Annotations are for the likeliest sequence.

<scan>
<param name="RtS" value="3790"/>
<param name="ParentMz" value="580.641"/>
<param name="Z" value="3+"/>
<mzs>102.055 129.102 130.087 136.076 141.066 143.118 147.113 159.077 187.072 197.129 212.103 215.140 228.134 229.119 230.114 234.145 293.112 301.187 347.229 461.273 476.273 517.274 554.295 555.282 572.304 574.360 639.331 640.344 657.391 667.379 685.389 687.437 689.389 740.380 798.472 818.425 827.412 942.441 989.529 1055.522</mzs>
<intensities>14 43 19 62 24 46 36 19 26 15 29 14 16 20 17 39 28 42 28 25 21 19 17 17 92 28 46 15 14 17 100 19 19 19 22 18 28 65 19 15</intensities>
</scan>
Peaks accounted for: 102.055 imm(E), 129.102 y1-H2O, 130.087 y1-NH3, 136.076 imm(Y), 147.113 y1, 228.134 int VQ, 229.119 int ID, 234.145 y2, 293.112 int YE, 347.229 y3, 476.273 y4, 554.295 b5-H2O, 555.282 b5-NH3, 572.304 b5, 639.331 y5, 657.391 a6, 667.379 b6-H2O, 685.389 b6, 740.380 y6, 798.472 b7, 827.412 y7, 942.441 y8, 1055.522 y9
First choice: KSVQEIIDSTYEISK (very high, 99%)
Calculated mass: 1738.8989 Da; Backbone bonds with an ion: 10 of 14; Source protein: Protein translocase subunit SecA 2 (secA2, Q183M9); Protein positions: 681-695; Taxon: Clostridioides difficile; Order not shown by the fragments: K1-E5

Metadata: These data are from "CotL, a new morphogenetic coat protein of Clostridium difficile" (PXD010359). The specimen is from Clostridioides difficile 630. The sample: strain: 630; material: spores; extract: total spore proteins, urea 8 M. The digest was prepared with trypsin. Spectra were acquired by HCD fragmentation; the instrument was Q Exactive HF.